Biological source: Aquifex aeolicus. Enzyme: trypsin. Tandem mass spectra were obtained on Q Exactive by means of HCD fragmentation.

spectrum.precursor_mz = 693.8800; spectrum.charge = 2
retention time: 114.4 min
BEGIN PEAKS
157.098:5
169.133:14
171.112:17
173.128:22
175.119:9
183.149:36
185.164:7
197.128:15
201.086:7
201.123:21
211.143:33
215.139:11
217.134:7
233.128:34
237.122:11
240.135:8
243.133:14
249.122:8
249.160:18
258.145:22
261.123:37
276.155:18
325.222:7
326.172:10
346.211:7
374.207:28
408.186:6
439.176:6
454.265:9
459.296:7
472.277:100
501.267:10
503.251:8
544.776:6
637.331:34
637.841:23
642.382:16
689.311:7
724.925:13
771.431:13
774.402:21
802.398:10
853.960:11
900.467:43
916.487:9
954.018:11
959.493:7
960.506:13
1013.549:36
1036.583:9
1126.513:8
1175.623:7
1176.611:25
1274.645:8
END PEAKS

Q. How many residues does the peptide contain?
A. 12 residues in total.

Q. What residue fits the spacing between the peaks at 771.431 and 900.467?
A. The peaks are 129.036 apart, matching glutamate (E) with residue mass 129.043.

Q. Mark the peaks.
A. 472.277 = y4; 900.467 = y8; 261.123 = internal PY; 183.149 = a2; 1013.549 = y9; 233.128 = internal PY-CO; 637.331 = y11^2; 211.143 = b2; 374.207 = b3; 1176.611 = y10; 258.145 = y2-H2O; 774.402 = a7; 276.155 = y2; 171.112 = internal GI; 642.382 = y6; 197.128 = internal PV; 243.133 = internal IE; 169.133 = internal PV-CO; 771.431 = y7; 215.139 = internal IE-CO; 802.398 = b7; 326.172 = internal PVE; 454.265 = y4-H2O; 503.251 = internal PYIE; 689.311 = internal PYIEEG; 346.211 = a3

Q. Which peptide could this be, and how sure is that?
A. LPYIEEGIPVEK (99%)

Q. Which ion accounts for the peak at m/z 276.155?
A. m/z 276.155 is labelled y2, which refers to the last 2 residues (EK), charge 1+.

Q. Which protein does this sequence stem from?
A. Glutamate synthase [NADPH] large chain (gltB, O67512), residues 1235 to 1246.

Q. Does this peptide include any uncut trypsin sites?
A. Missed sites: 0.

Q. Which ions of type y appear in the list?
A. y2, y4, y6, y7, y8, y9, y10 and y11.